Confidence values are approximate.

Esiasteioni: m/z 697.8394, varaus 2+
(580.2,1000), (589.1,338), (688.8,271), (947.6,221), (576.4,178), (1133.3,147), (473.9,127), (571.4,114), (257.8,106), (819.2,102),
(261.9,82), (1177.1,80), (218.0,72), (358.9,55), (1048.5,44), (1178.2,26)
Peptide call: (itraq8)-EQEQQTEQA
Probability correct: 99%
Lower-ranked matches: nothing close
Mods: an iTRAQ 8-plex tag on the N-terminus; Monoisotopic mass: 1393.6628 Da; Mass error: +1.0 ppm; Share of listed intensity explained: 30%; Bonds covered: 4 of 8; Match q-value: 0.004; Source protein: Polyadenylate-binding protein, cytoplasmic and nuclear (PAB1, P04147); Protein positions: 569-577; Organism: Saccharomyces cerevisiae; Neutral mass: 1393.664 Da; Residues the ladder does not order: E1-Q4, Q8-A9
Peak labels:
- 218.0: y2
- 576.4: y5
- 819.2: b4
- 947.6: b5
- 1048.5: b6
- 688.8: parent-H2O^2

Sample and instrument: Taxonomy: Saccharomyces cerevisiae. Enzyme used for proteolysis: trypsin. MS2 fragmentation method: CID. Fragment m/z values are accurate only to about 0.5.